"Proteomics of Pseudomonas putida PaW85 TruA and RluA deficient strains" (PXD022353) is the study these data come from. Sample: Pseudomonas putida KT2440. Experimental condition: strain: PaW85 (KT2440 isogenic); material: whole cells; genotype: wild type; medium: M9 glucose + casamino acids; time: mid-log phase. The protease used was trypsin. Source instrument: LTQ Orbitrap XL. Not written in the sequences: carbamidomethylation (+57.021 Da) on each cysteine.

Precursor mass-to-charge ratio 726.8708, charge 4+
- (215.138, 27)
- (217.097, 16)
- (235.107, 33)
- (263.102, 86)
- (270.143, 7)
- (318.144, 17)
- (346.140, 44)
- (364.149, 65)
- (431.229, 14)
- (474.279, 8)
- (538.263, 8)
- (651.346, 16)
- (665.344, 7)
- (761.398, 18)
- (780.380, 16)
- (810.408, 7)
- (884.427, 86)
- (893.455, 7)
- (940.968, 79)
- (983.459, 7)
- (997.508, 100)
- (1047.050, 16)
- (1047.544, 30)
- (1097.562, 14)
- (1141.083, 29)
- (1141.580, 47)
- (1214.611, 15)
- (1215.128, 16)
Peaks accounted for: internal TL 215.14, a2 235.11, b2 263.10, b3-H2O 346.14, b3 364.15, y6-NH3^2 431.23, y3 474.28, y16^3 665.34, y14^2 884.43, y15^2 940.97, y16^2 997.51, y17^2 1047.05, y17^2+i 1047.54, y18^2 1097.56, y19^2 1141.08, y19^2+i 1141.58, y20^2 1214.61
Interpretation: FDTLFSTVLINNMGKESEEFKWLR
Estimated probability: 0.90
PTMs: none
Calculated mass: 2903.4528 Da
Intensity explained: 84%
Bonds covered: 10 of 23
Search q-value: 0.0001
Source protein: Protein OrfX2/OrfX3/P47 domain-containing protein (PP_2006, Q88LC9)
Protein's organism: Pseudomonas putida